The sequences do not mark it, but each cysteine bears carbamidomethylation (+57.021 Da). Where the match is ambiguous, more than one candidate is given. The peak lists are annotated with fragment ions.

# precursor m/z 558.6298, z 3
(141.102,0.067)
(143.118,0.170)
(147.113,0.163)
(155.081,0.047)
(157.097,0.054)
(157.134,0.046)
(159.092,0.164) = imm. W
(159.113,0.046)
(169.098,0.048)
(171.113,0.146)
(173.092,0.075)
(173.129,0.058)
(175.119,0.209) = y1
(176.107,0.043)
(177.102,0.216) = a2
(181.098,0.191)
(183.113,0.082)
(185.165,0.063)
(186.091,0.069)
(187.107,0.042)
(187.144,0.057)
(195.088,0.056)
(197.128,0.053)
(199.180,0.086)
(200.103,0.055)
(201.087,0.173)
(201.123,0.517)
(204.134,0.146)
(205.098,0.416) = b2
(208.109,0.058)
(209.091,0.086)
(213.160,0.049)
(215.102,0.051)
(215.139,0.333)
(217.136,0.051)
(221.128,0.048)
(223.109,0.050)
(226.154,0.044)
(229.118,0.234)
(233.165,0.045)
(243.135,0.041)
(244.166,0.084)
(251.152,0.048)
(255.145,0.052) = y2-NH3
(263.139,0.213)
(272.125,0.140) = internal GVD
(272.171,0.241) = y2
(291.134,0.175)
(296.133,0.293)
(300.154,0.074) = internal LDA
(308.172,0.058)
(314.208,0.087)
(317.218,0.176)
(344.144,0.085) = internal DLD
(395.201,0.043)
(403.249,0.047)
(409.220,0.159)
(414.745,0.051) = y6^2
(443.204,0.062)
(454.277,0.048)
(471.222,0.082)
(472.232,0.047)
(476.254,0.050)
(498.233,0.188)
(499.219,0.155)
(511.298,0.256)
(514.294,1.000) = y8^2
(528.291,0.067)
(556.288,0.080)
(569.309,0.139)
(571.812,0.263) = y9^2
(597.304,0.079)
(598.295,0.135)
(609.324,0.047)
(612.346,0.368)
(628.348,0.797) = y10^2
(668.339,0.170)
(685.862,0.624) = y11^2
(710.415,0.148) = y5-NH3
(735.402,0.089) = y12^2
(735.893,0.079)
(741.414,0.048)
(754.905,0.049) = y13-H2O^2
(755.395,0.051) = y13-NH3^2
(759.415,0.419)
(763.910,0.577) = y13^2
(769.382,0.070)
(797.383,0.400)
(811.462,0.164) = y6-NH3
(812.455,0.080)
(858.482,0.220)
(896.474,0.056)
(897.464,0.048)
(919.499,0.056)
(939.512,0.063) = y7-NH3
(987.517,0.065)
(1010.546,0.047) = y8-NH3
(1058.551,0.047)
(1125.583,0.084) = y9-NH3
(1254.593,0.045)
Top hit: FGVDLDAQTWRIPR
Match confidence: 0.99
PTMs: none | Molecular formula: C76H116N22O21 | Theoretical neutral mass: 1672.8685 Da | Mass error: -0.6 ppm | Explained intensity: 39% | Bonds covered: 9 of 13 | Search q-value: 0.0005 | Stretches of unproven order: A7-Q8, T9-I12

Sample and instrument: The material is from Equus caballus. Digest: trypsin. Fragmentation | HCD.